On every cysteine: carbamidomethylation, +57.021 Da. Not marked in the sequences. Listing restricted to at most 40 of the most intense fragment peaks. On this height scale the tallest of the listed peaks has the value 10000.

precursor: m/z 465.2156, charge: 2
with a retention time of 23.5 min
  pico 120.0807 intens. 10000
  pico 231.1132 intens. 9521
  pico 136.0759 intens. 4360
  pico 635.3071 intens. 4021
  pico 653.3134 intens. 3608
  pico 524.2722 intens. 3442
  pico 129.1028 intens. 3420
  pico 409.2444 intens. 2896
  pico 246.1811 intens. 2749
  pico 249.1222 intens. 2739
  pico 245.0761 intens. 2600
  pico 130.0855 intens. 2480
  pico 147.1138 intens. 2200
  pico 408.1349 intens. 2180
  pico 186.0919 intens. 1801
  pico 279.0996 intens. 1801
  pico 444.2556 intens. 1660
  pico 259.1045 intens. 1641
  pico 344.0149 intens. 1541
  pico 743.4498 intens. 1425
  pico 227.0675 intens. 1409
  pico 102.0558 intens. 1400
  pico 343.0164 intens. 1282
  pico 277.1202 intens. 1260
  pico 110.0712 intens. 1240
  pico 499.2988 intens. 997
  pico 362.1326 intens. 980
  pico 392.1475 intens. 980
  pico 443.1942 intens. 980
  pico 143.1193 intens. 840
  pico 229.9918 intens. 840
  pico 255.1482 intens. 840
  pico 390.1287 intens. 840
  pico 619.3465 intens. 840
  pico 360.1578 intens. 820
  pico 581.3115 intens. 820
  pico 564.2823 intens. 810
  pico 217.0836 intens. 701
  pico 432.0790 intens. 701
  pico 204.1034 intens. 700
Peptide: EFEDYVK
Match confidence: 0.99
Other possibilities: none
PTMs: none
Chemical formula: C43H60N8O15
Monoisotopic mass: 928.4178 Da
Precursor mass error: -1.3 ppm
Bonds covered: 5 of 6
Residues the ladder does not order: E1-F2
Annotation:
- 147.1138: y1
- 246.1811: y2
- 409.2444: y3
- 524.2722: y4
- 653.3134: y5
- 277.1202: b2
- 129.1028: y1-H2O
- 130.0855: y1-NH3
- 635.3071: y5-H2O
- 259.1045: b2-H2O
- 102.0558: a1
- 249.1222: a2
- 217.0836: int(ED-CO)
- 227.0675: int(ED-H2O)
- 245.0761: int(ED)
- 279.0996: int(DY)
- 392.1475: int(FED)
- 120.0807: immonium F
- 136.0759: immonium Y

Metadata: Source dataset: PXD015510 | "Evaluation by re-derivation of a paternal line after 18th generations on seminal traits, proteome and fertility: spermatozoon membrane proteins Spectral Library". The analysed material came from Oryctolagus cuniculus cuniculus. Experimental condition: strain: paternal line R; material: spermatozoa. Protein digestion was performed with trypsin. Measurements were performed with TripleTOF 5600 as the instrument.